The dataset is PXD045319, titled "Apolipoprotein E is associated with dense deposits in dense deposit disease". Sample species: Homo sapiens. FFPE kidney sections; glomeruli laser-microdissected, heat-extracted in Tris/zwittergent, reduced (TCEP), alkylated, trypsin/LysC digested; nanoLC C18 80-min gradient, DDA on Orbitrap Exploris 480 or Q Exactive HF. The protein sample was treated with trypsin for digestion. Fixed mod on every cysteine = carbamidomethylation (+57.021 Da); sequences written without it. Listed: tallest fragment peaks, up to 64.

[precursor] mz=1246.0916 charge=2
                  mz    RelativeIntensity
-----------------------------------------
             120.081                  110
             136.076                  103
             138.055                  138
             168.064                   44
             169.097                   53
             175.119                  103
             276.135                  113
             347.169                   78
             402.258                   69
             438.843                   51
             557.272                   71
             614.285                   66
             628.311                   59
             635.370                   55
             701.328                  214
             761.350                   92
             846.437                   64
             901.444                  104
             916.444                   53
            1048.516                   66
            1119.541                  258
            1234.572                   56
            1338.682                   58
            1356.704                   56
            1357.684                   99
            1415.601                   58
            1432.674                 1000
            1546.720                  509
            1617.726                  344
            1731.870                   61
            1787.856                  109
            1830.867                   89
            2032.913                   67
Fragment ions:
- y1 +R, 175.12
- y5, 701.33
- y7 +TV, 901.44
- y8 +F, 1048.52
- y9 +A, 1119.54
- y10 +D, 1234.57
- y12 +PT, 1432.67
- y13 +N, 1546.72
- y14 +A, 1617.73
- y16 +GI, 1787.86
- b3 +AGF, 276.14
- b4 +A, 347.17
- b8, 761.35
- b6-H2O, 557.27
- imm(F), 120.08
- imm(Y), 136.08
Call: AGFALDEGIANPTDAFTVFYSER
Confidence: almost certain
PTMs: none; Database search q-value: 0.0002; Observed mass: 2490.169 Da